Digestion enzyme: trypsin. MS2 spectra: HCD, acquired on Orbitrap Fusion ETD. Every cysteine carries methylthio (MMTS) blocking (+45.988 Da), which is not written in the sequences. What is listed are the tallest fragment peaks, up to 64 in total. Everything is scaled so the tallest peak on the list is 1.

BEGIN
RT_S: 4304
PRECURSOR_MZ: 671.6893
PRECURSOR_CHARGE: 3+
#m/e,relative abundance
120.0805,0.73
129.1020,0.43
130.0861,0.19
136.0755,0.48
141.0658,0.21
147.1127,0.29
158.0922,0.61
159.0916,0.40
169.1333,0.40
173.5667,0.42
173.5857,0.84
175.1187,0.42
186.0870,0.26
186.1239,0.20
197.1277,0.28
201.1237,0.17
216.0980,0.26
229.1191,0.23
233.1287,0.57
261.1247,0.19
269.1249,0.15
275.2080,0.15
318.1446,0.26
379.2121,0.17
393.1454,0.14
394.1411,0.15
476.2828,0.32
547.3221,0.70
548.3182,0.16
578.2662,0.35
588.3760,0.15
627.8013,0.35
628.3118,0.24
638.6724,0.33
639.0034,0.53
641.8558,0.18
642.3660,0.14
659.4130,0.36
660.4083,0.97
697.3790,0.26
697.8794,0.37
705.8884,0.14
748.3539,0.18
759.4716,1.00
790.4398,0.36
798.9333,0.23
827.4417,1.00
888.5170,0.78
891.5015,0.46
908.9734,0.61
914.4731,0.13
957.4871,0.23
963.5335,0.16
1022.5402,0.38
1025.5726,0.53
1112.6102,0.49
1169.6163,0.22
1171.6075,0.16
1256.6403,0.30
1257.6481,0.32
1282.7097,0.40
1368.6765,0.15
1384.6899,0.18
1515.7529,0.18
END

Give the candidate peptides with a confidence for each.
VPYGWQGLSHEVIASTLR
Match probability: 99%

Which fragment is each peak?
ion	m/z
y1+ +R	175.1187
y4+ +STL	476.2828
y5+ +A	547.3221
y6+ +I	660.4083
y7+ +V	759.4716
y8+ +E	888.5170
y9+ +H	1025.5726
y10+ +S	1112.6102
y12+ +GL	1282.7097
y12++	641.8558
y13++ +Q	705.8884
y14++ +W	798.9333
y15++ +G	827.4417
y16++ +Y	908.9734
y17++ +P	957.4871
b2+ +VP	197.1277
b11++	627.8013
y1-NH3+	158.0922
y3-H2O++	186.1239
y13-NH3++	697.3790
a2+	169.1333
int. QG	186.0870
int. LS	201.1237
int. EV	229.1191
int. PY-CO	233.1287
int. PY	261.1247
int. PYG	318.1446
Y immonium	136.0755
W immonium	159.0916
y13-NH3++ M+1	697.8794

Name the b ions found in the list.
b2 and b11.

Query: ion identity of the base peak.
The identity of the m/z 827.4417 peak is y15++: the last 15 residues (GWQGLSHEVIASTLR), charge 2+.